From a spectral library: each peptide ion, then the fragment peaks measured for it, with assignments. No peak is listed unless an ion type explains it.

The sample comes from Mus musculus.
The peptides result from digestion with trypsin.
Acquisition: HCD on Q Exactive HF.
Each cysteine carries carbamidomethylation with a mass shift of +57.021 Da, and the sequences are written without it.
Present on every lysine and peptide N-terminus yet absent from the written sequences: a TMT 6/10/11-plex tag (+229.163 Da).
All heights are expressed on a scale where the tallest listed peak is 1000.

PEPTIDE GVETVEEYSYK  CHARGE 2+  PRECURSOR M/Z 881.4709
136.08 [94] (Imm-Y)
173.13 [23] (TV-28 internal)
201.12 [67] (TV internal)
230.17 [1000] (intact tag)
259.09 [28] (EE internal)
259.20 [56] (a1)
287.19 [244] (b1)
358.26 [200] (a2)
376.28 [445] (y1)
386.26 [177] (b2)
459.21 [22] (ETVE internal)
487.31 [98] (a3)
515.30 [316] (b3)
539.34 [161] (y2)
588.36 [81] (a4)
598.34 [32] (b4-18)
616.35 [334] (b4)
626.37 [169] (y3)
687.42 [86] (a5)
697.41 [28] (b5-18)
715.42 [138] (b5)
789.44 [120] (y4)
816.47 [24] (a6)
844.46 [211] (b6)
918.48 [66] (y5)
945.51 [49] (a7)
973.51 [213] (b7)
1047.52 [58] (y6)
1136.57 [78] (b8)
1358.67 [26] (y9-18)
Chance of being right: 99%

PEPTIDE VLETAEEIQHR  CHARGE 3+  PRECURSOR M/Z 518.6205
145.10 [31] (TA-28 internal)
158.09 [80] (y1-17)
173.09 [42] (TA internal)
175.12 [476] (y1)
201.09 [35] (AE internal)
230.17 [1000] (intact tag)
259.09 [43] (EE internal)
295.15 [118] (y2-17)
301.24 [104] (a1)
312.18 [130] (y2)
329.24 [381] (b1)
423.21 [26] (y3-17)
440.24 [185] (y3)
442.32 [320] (b2)
543.37 [83] (a3)
553.32 [195] (y4)
571.37 [446] (b3)
644.42 [25] (a4)
654.40 [159] (b4-18)
664.35 [33] (y5-18)
672.41 [246] (b4)
682.36 [97] (y5)
725.44 [26] (b5-18)
743.45 [76] (b5)
811.41 [102] (y6)
872.49 [40] (b6)
882.44 [73] (y7)
Chance of being right: 99%

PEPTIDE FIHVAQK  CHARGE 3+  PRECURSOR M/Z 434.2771
120.08 [35] (Imm-F)
200.10 [14] (AQ internal)
209.14 [26] (HV-28 internal)
230.17 [534] (intact tag)
237.14 [10] (HV internal)
251.15 [12] (IH internal)
314.19 [50] (b3(2+))
349.24 [170] (a1)
376.28 [337] (y1)
377.24 [738] (b1)
462.33 [228] (a2)
486.32 [31] (y2-18)
487.31 [112] (y2-17)
490.32 [1000] (b2)
504.33 [166] (y2)
575.37 [312] (y3)
599.39 [111] (a3)
627.38 [222] (b3)
674.44 [47] (y4)
726.45 [13] (b4)
Chance of being right: 99%

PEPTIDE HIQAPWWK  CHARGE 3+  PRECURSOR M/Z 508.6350
159.09 [431] (Imm-W)
230.17 [778] (intact tag)
256.14 [249] (PW-28 internal)
284.14 [187] (PW internal)
339.23 [153] (a1)
367.23 [1000] (b1)
376.28 [753] (y1)
452.32 [45] (a2)
480.31 [579] (b2)
562.36 [747] (y2)
608.37 [369] (b3)
651.41 [54] (a4)
679.41 [190] (b4)
748.43 [87] (y3)
Chance of being right: 99%